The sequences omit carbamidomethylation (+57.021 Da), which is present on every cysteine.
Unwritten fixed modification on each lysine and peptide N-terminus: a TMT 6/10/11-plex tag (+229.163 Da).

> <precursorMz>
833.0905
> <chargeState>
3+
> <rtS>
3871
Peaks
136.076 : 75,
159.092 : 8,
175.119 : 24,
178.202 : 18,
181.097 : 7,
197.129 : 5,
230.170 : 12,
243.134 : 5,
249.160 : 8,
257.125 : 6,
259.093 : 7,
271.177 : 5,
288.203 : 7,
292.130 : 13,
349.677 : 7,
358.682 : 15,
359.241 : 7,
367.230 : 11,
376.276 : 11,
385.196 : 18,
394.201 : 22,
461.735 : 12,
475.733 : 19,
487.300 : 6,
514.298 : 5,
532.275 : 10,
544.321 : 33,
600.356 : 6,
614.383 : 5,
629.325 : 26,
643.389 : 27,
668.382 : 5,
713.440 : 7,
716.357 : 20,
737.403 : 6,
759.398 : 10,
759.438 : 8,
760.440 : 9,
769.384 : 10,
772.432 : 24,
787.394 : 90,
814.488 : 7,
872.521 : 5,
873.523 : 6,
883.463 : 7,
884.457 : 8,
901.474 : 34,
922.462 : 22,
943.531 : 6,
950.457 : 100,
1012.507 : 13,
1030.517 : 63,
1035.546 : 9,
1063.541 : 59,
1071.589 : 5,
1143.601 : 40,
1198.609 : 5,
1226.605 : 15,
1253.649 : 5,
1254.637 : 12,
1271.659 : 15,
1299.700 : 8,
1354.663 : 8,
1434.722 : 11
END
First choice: HFDSAYLYQIEEEVGQAIR - 99%
Formula: C110[13C]4H170N27[15N]O35
Calculated mass: 2496.2488 Da
Bonds covered: 18 of 18
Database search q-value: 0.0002
Protein's organism: Mus musculus
Measured neutral mass: 2496.250 Da
Stretches of unproven order: none
Peaks accounted for:
m/z 136.076: immonium Y
m/z 175.119: y1
m/z 230.170: tag ion
m/z 243.134: IE internal
m/z 257.125: GQA internal
m/z 259.093: EE internal
m/z 271.177: y2-NH3
m/z 288.203: y2
m/z 292.130: YQ internal
m/z 349.677: b4-H2O++
m/z 358.682: b4++
m/z 359.241: y3
m/z 367.230: b1
m/z 385.196: b5-H2O++
m/z 394.201: b5++
m/z 475.733: b6++
m/z 487.300: y4
m/z 514.298: b2
m/z 532.275: b7++
m/z 544.321: y5
m/z 629.325: b3
m/z 643.389: y6
m/z 716.357: b4
m/z 759.398: a5
m/z 769.384: b5-H2O
m/z 772.432: y7
m/z 787.394: b5
m/z 883.463: y8-H2O
m/z 901.474: y8
m/z 922.462: a6
m/z 950.457: b6
m/z 1012.507: y9-H2O
m/z 1030.517: y9
m/z 1035.546: a7
m/z 1063.541: b7
m/z 1143.601: y10
m/z 1198.609: a8
m/z 1226.605: b8
m/z 1253.649: y11-H2O
m/z 1254.637: y11-NH3
m/z 1271.659: y11
m/z 1354.663: b9
m/z 1434.722: y12
Another precursor seems to contribute: IQEITEQLDITTSEYEK/3 at m/z 833.45, with y1 376.276, b3 600.356, y3 668.382, b4 713.440, b5 814.488, y5 884.457, b6 943.531, b7 1071.589, b9 1299.700

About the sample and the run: The sample material stems from Mus musculus. The proteins had been digested by trypsin. Measured on Orbitrap Fusion Lumos (HCD).